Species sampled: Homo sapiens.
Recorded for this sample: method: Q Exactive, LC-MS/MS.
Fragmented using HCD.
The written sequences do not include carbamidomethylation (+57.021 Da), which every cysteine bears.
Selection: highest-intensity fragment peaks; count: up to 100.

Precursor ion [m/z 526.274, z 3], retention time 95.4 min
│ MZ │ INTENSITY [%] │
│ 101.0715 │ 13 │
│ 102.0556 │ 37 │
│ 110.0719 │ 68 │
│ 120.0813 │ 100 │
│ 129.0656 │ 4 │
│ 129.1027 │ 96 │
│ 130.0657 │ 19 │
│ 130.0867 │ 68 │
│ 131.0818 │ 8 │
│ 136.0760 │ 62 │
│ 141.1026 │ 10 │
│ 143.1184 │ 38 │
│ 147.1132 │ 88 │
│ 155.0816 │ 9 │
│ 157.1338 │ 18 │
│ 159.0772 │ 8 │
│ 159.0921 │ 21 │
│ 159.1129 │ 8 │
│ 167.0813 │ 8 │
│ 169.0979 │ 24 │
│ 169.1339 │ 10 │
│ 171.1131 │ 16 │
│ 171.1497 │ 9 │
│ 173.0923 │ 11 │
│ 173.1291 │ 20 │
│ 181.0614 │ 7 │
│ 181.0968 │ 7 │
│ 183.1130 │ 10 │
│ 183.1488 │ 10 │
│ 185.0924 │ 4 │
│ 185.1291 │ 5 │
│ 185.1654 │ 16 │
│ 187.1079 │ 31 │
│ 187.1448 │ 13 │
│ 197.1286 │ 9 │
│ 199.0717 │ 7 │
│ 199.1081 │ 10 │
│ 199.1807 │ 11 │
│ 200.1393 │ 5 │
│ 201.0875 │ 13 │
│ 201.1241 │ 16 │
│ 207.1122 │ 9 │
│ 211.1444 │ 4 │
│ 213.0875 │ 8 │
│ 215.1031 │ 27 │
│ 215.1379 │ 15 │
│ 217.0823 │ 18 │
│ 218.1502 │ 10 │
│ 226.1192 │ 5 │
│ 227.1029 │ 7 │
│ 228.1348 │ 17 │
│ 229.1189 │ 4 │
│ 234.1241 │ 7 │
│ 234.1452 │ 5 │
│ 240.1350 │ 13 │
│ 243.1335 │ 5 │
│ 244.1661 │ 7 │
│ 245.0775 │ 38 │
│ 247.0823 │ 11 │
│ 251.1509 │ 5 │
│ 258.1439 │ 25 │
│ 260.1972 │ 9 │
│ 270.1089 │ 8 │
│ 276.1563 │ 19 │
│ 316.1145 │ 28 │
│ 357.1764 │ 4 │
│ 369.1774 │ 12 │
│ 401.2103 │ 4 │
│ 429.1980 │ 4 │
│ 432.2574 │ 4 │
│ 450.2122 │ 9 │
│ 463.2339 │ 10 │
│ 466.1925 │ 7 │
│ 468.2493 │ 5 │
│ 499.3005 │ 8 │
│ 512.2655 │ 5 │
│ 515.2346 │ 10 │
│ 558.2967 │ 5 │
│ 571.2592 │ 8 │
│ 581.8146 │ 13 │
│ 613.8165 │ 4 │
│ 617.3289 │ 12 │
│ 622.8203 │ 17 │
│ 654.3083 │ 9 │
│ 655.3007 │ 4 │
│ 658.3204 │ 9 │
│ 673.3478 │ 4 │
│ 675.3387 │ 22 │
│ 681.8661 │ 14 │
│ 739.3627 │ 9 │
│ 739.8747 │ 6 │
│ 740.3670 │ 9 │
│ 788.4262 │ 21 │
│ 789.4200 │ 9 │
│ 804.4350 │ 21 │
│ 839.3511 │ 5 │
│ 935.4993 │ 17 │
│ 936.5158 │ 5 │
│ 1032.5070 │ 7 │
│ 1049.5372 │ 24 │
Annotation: y1 +K (147.11); y2 +E (276.16); y3 +R (432.26); y5 +NE (675.34); y6 +I (788.43); y7 +F (935.50); y7^2+ (468.25); y8 +N (1049.54); y9^2+ +I (581.81); y10^2+ +A (617.33); y11^2+ +E (681.87); y12^2+ +D (739.36); b2 +VD (215.10); y1-H2O (129.10); y1-NH3 (130.09); y2-H2O (258.14); y2-NH3^2+ (130.07); y5-NH3 (658.32); y8-NH3 (1032.51); y11-NH3^2+ (673.35); a2 (187.11); internal DEA (316.11); internal INE (357.18); internal DEAI (429.20); Imm-E (102.06); Imm-F (120.08)
Putative peptide: VDEAINFINEREK
Chance of being right: 99%
Modifications: none
Elemental formula: C68H109N19O24
Theoretical neutral mass: 1575.7893 Da
Organism: Homo sapiens
Measured neutral mass: 1575.800 Da